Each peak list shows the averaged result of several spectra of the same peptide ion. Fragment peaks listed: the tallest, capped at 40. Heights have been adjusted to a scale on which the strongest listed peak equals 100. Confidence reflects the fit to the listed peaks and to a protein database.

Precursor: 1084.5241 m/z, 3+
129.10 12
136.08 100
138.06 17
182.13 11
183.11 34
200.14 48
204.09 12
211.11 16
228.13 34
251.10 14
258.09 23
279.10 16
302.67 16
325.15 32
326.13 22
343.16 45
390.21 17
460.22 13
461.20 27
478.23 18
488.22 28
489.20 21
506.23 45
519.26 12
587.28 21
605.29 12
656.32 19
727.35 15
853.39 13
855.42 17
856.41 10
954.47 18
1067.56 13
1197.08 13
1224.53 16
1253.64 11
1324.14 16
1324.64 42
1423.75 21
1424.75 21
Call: QVDYVPGTPC[+57.0215]KPDQQN[+0.9840]GIWIVQAHEWGK (prob. 0.90)
Modified residues: carbamidomethylation on C10 and deamidation on N16 | Explained intensity: 81% | Bond coverage: 13 of 27 | From protein: Protein UshA (ushA, P07024) | Position in protein: 266-293 | Order not shown by the fragments: Q1-V2, P6-N16, G17-I18, W26-K28
Fragment annotation:
  129.10 y1-H2O
  136.08 imm. Y
  200.14 a2
  211.11 b2-NH3
  228.13 b2
  251.10 internal-DY-CO
  258.09 internal-PC[+57.0215]
  279.10 internal-DY
  325.15 b3-H2O
  326.13 b3-NH3
  343.16 b3
  390.21 y3
  478.23 a4
  488.22 b4-H2O
  489.20 b4-NH3
  506.23 b4
  519.26 y4
  587.28 b5-H2O
  605.29 b5
  656.32 y5
  727.35 y6
  855.42 y7
  856.41 y7 M+1
  954.47 y8
  1067.56 y9
  1253.64 y10
  1324.14 y23^2+
  1324.64 b12-H2O
  1423.75 y12
  1424.75 y12 M+1

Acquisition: Species of origin: Escherichia coli. Frag. method: HCD.